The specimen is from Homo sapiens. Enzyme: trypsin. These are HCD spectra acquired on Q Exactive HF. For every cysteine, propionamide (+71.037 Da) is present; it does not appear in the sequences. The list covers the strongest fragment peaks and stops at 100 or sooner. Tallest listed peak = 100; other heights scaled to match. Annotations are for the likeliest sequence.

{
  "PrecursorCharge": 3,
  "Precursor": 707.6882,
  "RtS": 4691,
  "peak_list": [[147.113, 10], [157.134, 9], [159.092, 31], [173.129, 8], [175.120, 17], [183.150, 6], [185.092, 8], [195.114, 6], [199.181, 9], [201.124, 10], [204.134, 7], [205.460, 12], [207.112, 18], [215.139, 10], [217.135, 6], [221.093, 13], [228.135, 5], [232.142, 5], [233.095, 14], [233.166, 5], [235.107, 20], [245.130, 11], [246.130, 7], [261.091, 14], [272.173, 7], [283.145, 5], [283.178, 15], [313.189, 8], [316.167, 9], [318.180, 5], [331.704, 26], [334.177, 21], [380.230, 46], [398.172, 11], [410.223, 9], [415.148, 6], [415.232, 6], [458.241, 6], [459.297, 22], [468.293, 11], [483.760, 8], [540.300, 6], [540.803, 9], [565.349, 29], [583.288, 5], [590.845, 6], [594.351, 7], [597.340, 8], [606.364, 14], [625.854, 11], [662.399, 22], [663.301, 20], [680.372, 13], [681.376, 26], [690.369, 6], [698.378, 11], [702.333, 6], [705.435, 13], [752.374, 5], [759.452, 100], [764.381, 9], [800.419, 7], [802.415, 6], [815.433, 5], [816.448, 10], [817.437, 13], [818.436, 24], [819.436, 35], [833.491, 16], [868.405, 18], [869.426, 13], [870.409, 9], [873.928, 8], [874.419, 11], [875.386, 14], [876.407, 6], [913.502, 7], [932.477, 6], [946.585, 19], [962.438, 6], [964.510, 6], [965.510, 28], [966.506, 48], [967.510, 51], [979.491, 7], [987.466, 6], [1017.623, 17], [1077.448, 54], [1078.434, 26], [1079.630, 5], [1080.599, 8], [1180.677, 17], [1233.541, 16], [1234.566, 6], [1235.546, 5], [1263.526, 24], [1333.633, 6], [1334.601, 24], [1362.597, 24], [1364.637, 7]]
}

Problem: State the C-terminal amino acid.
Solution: R, that is, arginine.

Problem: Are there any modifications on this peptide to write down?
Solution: No, nothing to report.

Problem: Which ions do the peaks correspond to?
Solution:
159.092  immonium W
175.120  y1
283.178  y5++
331.704  y6++
380.230  y7++
415.148  internal-PDSD
468.293  y4
565.349  y5
662.399  y6
759.452  y7
875.386  b7
1077.448  b9
1263.526  b10
1334.601  a11
1362.597  b11

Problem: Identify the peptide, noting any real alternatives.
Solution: DRDLYPDSDWVPPPPPVR
Match probability: 99%
Close rivals: nothing close